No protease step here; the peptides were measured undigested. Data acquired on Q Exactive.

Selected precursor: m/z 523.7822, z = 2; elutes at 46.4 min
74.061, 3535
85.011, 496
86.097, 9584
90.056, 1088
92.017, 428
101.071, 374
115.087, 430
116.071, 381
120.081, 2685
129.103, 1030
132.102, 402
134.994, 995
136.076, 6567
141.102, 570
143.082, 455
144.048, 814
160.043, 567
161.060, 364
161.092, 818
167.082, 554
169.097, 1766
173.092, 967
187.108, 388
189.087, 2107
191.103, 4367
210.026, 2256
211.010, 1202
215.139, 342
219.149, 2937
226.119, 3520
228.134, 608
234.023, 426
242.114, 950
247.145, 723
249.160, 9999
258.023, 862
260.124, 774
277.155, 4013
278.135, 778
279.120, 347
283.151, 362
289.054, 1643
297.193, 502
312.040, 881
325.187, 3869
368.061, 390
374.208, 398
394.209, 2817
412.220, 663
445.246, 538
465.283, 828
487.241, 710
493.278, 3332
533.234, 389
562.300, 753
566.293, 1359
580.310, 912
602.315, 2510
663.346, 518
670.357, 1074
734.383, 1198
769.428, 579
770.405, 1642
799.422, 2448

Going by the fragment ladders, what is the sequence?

For the precursor at m/z 523.7822 in charge state 2+, the neutral mass is 1045.550 Da.

y ladder as read from the C-terminus, with water plus a proton (19.018) as the base:
y1 90.056: +71.038 = A
y2 191.103: +101.047 = T
y3 278.135: +87.032 = S
y? 602.315: +324.180 = an unresolved gap
y? 770.405: +168.090 = a gap, perhaps A + P
From the end of the y ladder to the whole peptide (MH+): 276.15 = a gap, perhaps L/I + Y

From the N-terminus, the b series, with one proton (1.007) as its origin:
b2 277.155: +276.148 = a gap, perhaps L/I + Y
b3 374.208: +97.053 = P
b4 445.246: +71.038 = A
b6 670.357: +225.111 = a gap, perhaps P + Q
b7 769.428: +99.071 = V
Whole peptide (MH+, less water) minus the last b ion: 259.12 = a gap, perhaps C + R, or K + M, or M + Q

Together the steps give [276.148 Da]PA[225.111 Da]VSTA, with each open stretch written as its mass.

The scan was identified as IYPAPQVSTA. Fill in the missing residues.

The gap of 276.148 is IY, calculated 276.147.
The gap of 225.111 is PQ, calculated 225.111.
Total: 1045.544 Da calculated, 1045.550 Da from the precursor.

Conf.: 0.99
Peaks accounted for: y1 (90.056); y2 (191.103); y3 (278.135); y6 (602.315); y8 (770.405); b2 (277.155); b3 (374.208); b4 (445.246); b6 (670.357); b7 (769.428); y2-18 (173.092); y3-18 (260.124); a2 (249.160); int(PA-28) (141.102); int(ST-28) (161.092); int(PA) (169.097); int(VS) (187.108); int(ST) (189.087); int(PQ) (226.119); int(QV) (228.134); int(PQV) (325.187); int(PAPQ) (394.209); int(PQVS) (412.220); int(PAPQV) (493.278); int(PAPQVS) (580.310); imm. T (74.061); imm. L/I (86.097); imm. Q (101.071); imm. Y (136.076)